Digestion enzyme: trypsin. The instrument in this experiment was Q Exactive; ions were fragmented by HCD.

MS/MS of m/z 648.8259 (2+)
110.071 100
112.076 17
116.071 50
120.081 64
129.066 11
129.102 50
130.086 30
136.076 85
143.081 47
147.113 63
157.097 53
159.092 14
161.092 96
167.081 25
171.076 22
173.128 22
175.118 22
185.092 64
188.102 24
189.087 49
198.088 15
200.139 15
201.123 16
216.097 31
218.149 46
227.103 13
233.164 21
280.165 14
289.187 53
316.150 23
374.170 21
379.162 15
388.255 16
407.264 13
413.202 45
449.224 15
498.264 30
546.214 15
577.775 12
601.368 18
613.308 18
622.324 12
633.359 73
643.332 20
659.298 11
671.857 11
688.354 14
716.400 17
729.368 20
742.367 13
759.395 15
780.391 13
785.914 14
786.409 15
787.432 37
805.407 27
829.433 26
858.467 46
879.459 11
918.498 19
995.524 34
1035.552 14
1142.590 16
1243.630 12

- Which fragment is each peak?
  immonium Y (136.076), y(5) (633.359), immonium F (120.081), y(1) (147.113), y(1)-H2O (129.102), b(2) (216.097), y(1)-NH3 (130.086), y(7) (805.407), a(2) (188.102), PEF internal (374.170), y(8) (918.498), b(2)-H2O (198.088), b(3) (379.162), y(3) (407.264)

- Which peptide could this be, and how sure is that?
    NTYLGDPEFIK (99%)

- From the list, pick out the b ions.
  b2 and b3.